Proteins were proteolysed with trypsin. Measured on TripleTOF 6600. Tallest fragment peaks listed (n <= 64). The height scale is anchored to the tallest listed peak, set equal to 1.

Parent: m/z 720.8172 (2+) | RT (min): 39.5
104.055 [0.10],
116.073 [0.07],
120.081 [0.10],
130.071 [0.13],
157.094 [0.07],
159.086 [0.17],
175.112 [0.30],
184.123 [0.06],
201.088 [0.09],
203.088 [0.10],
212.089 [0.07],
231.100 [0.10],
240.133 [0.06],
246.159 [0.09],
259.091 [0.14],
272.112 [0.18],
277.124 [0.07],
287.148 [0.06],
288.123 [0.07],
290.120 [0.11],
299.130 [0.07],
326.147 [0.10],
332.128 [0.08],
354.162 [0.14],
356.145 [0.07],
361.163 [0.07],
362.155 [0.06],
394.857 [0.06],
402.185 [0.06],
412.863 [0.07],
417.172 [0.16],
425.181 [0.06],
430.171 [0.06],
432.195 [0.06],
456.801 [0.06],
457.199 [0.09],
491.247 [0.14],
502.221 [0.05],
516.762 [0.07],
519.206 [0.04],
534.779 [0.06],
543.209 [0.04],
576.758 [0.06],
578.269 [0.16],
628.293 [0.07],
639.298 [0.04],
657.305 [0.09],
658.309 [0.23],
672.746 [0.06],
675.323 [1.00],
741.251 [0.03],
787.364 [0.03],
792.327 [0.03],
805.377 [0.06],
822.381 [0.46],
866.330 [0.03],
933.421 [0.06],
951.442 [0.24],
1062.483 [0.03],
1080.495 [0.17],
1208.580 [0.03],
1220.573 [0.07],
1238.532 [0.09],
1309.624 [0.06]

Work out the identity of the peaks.
246.159,y2 +AR
491.247,y5 +GGM
578.269,y6 +S
675.323,y7 +P
822.381,y8 +F
951.442,y9 +E
1080.495,y10 +E
1238.532,y12 +SA
203.088,b2 +MA
290.120,b3 +S
361.163,b4 +A
657.305,y7-H2O
658.309,y7-NH3
805.377,y8-NH3
933.421,y9-H2O
1062.483,y10-H2O
272.112,b3-H2O
201.088,int. AE
288.123,int. SAE
104.055,imm M
120.081,imm F

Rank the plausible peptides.
MASAEEFPSGGMAR
Confidence: 0.99

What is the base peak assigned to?
Assignment for m/z 675.323: y7, i.e. the last 7 residues (PSGGMAR), charge 1+.

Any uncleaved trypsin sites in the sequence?
No site was missed.

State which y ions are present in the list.
y2, y5, y6, y7, y8, y9, y10 and y12.